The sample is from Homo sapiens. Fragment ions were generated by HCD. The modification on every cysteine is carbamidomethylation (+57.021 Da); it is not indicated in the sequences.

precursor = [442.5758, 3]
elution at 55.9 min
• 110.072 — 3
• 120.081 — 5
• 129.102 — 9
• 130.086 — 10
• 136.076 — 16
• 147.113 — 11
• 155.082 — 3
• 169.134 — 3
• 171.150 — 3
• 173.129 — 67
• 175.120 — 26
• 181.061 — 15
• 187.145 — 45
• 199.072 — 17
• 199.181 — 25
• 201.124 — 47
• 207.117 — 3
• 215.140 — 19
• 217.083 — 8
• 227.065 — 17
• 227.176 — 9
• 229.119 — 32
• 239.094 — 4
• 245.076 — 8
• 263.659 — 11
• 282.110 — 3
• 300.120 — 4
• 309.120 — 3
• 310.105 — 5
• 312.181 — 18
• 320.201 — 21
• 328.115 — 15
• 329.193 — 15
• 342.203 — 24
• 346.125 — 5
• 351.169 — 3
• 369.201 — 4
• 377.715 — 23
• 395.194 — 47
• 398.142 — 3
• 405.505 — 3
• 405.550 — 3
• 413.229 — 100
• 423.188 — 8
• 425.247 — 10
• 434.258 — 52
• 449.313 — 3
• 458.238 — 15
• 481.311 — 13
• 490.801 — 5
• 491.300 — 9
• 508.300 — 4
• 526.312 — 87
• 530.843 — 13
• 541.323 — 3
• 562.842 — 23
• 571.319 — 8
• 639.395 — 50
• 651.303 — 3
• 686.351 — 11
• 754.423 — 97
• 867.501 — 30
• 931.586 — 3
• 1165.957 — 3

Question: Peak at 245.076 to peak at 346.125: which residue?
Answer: The gap comes to 101.049. The residue that fits is threonine (T), residue mass 101.048.

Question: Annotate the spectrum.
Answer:
y1 +R	175.120
y2 +H	312.181
y3 +T	413.229
y3^2	207.117
y4 +I	526.312
y4^2	263.659
y5 +I	639.395
y5^2	320.201
y6 +D	754.423
y6^2	377.715
y7 +I	867.501
y7^2	434.258
y8^2 +I	490.801
y9^2 +T	541.323
b2 +ED	245.076
b3 +T	346.125
y4-H2O	508.300
y6-NH3^2	369.201
y7-H2O^2	425.247
b2-H2O	227.065
b3-H2O	328.115
a2	217.083
internal TI-CO	187.145
internal II-CO	199.181
internal ID-CO	201.124
internal TI	215.140
internal II	227.176
internal ID	229.119
internal IID	342.203
Imm-H	110.072

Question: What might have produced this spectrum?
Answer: EDTIIDIITHR
Confidence in the match: high, 99%

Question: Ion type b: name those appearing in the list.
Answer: b2 and b3.

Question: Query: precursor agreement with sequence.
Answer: By calculation the m/z is 442.5735, which means an error of +5.2 ppm.

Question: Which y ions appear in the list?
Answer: y1, y2, y3, y4, y5, y6, y7, y8 and y9.

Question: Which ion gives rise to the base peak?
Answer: m/z 413.229 is assigned as y3, that is, the last 3 residues (THR), charge 1+.